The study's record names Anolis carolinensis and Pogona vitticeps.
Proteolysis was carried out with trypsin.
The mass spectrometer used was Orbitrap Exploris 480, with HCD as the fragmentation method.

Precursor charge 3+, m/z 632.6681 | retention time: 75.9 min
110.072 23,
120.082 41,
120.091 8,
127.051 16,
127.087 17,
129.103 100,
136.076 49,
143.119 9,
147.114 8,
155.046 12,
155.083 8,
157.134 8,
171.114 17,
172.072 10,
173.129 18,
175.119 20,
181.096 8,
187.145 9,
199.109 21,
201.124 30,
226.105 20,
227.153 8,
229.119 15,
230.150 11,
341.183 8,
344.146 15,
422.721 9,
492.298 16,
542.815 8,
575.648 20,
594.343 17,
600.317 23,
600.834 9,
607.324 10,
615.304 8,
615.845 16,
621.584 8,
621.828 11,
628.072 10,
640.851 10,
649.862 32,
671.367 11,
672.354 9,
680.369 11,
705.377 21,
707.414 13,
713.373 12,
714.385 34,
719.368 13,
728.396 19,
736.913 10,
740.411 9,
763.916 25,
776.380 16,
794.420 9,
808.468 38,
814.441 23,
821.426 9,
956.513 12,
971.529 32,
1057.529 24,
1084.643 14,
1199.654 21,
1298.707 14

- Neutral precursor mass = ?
  1894.982 Da. Working: subtract the proton mass 1.00728 from the m/z, then multiply by 3.

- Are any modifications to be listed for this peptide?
  The answer is no.

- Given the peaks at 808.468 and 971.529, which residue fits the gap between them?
  The interval measures 163.061 and matches tyrosine (Y), residue mass 163.063.

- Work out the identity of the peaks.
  {"175.119": "y1 +R", "492.298": "y4 +GLF", "707.414": "y6 +SK", "808.468": "y7 +T", "971.529": "y8 +Y", "542.815": "y9(2+) +L", "1199.654": "y10 +D", "600.317": "y10(2+)", "1298.707": "y11 +V", "649.862": "y11(2+)", "714.385": "y12(2+) +E", "763.916": "y13(2+) +V", "814.441": "y14(2+) +T", "575.648": "y15(3+) +P", "172.072": "b2 +GN", "640.851": "y11-18(2+)", "705.377": "y12-18(2+)", "155.046": "b2-17", "344.146": "internal EVD", "120.082": "imm. F", "136.076": "imm. Y"}

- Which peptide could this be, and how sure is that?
  GNPTVEVDLYTSKGLFR [very high, 99%]